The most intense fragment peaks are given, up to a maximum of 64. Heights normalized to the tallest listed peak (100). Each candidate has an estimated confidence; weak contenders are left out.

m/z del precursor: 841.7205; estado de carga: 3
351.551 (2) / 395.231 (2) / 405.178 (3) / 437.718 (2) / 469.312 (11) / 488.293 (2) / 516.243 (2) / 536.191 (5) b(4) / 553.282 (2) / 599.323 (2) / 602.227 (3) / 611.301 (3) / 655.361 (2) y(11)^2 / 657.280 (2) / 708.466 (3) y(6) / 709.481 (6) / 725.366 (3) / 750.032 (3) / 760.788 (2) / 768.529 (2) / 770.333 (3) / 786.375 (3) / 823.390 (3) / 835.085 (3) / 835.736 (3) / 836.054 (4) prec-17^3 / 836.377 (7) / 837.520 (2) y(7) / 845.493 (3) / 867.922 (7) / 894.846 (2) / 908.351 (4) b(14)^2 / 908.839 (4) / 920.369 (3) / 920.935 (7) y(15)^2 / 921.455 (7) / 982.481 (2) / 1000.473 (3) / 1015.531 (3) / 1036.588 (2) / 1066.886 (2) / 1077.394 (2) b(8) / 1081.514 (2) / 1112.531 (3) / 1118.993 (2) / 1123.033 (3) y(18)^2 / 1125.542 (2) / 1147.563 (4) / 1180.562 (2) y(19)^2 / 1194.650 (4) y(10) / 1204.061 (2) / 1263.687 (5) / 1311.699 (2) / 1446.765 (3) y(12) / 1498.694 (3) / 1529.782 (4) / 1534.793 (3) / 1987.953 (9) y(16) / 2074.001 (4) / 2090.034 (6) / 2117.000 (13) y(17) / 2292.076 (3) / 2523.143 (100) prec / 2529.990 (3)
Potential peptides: {"YDQEFC(+57.02)FSHN(+0.98)GYHEPLPLLR": "fairly high"}
PTMs: carbamidomethylation on C6 and deamidation on N10; Elemental formula: C115H159N29O34S; Theoretical neutral mass: 2522.1325 Da; Error: +2.8 ppm; Intensity explained: 51%; Bonds covered: 10 of 19; Order not fixed by the main ion series: C6-S8, G11-H13, P15-R20

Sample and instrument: Origin (species): Mus musculus. Experimental condition: material: sperm from caudal epididymis; time: 8 weeks old; multiplexed genotypes: Tmem232 knockout and wild type. Enzyme used for proteolysis: trypsin. Measurements were performed with timsTOF Pro as the instrument. Note that fragments of known charge are reported as if singly charged.